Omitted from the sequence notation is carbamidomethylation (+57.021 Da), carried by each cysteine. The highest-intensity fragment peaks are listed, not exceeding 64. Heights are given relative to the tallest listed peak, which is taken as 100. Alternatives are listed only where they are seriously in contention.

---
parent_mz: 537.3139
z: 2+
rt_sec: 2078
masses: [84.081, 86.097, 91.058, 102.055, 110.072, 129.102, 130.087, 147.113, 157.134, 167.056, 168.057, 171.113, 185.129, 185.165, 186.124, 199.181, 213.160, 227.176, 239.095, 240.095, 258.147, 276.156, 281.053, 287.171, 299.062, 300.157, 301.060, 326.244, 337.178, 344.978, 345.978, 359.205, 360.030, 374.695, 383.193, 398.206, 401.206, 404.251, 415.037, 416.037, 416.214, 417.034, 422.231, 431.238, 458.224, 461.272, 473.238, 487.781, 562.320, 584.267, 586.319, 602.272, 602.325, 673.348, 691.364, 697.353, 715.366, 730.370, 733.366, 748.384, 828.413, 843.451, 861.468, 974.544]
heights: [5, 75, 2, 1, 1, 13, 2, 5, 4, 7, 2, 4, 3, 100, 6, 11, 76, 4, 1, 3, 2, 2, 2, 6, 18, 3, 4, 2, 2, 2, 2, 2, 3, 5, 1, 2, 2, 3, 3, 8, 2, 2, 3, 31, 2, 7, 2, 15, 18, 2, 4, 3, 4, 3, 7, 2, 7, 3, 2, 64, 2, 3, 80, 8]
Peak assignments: 147.113 (y1); 276.156 (y2); 404.251 (y3); 461.272 (y4); 562.320 (y5); 691.364 (y6); 748.384 (y7); 374.695 (y7^2); 861.468 (y8); 431.238 (y8^2); 974.544 (y9); 487.781 (y9^2); 213.160 (b2); 326.244 (b3); 129.102 (y1-H2O); 130.087 (y1-NH3); 258.147 (y2-H2O); 673.348 (y6-H2O); 337.178 (y6-H2O^2); 730.370 (y7-H2O); 843.451 (y8-H2O); 422.231 (y8-H2O^2); 185.165 (a2); 171.113 (internal LG); 186.124 (internal GK); 199.181 (internal LL-CO); 227.176 (internal LL); 287.171 (internal TGK); 300.157 (internal LGE); 401.206 (internal LGET); 416.214 (internal ETGK); 84.081 (immonium K-NH3); 86.097 (immonium L/I); 102.055 (immonium E)
Candidate peptides: {"VLLGETGKEK": "99%"}
Theoretical neutral mass: 1072.6128 Da; Matched intensity: 85%; Protein: Small ribosomal subunit protein uS17 (Rps11, P62281); Position in protein: 23-32; Organism: Mus musculus; Residues the ladder does not order: none

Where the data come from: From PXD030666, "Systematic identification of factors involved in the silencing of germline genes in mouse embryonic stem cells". The sample material stems from Mus musculus. Conditions of this sample: material: embryonic stem cells; genotype: Usp7 knockout; treatment: anti-USP7 immunoprecipitation; extract: USP7 immunoprecipitate. Peptides were generated by digestion with trypsin. The measurements were made on Q Exactive Plus.